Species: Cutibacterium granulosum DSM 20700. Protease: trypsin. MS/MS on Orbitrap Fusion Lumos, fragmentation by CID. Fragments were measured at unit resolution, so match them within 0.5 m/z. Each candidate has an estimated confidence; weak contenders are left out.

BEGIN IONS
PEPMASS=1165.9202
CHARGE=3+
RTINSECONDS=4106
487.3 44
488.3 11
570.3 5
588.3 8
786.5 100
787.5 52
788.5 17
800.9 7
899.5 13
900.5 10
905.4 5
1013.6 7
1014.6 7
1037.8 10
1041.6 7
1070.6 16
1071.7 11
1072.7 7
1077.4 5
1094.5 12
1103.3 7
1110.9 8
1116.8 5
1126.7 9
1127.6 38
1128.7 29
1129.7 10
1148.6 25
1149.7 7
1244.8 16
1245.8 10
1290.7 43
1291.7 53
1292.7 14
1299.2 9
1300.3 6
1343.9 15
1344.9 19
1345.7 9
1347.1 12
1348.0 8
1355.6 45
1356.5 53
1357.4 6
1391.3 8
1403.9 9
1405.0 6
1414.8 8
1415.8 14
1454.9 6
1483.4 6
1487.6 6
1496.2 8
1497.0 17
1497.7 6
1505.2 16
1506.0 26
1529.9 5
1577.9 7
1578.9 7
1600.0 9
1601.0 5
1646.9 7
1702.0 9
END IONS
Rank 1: LITQLFGDRAEVAN[Deamidated]ATGC[Carbamidomethyl]SSIYGGNLPTTPWGK
Confidence in the match: 50%
Other possibilities: LITQLFGDR[Deamidated]AEVANATGC[Carbamidomethyl]SSIYGGNLPTTPWGK [20%]; LITQ[Deamidated]LFGDRAEVANATGC[Carbamidomethyl]SSIYGGNLPTTPWGK [20%]
Same sequence; the site is what is uncertain.
Measured neutral mass: 3494.739 Da
Explained peaks (top candidate): 487.3 y4, 588.3 y5, 786.5 y7, 899.5 y8, 1013.6 y9, 1070.6 y10, 1127.6 y11, 1290.7 y12, 1403.9 y13, 1577.9 y15, 1041.6 y20²⁺, 1077.4 y21²⁺, 1126.7 y22²⁺, 1244.8 b11, 1343.9 b12, 1414.8 b13, 1529.9 b14, 800.9 b15²⁺, 1702.0 b16, 1299.2 b25²⁺, 1355.6 b26²⁺, 1454.9 b28²⁺, 1505.2 b29²⁺, 1646.9 b31²⁺, 570.3 y5-H2O, 1094.5 b21-H2O²⁺, 488.3 y4 iso1, 787.5 y7 iso1, 1071.7 y10 iso1, 1128.7 y11 iso1, 1245.8 b11 iso1, 1405.0 y13 iso1, 1578.9 y15 iso1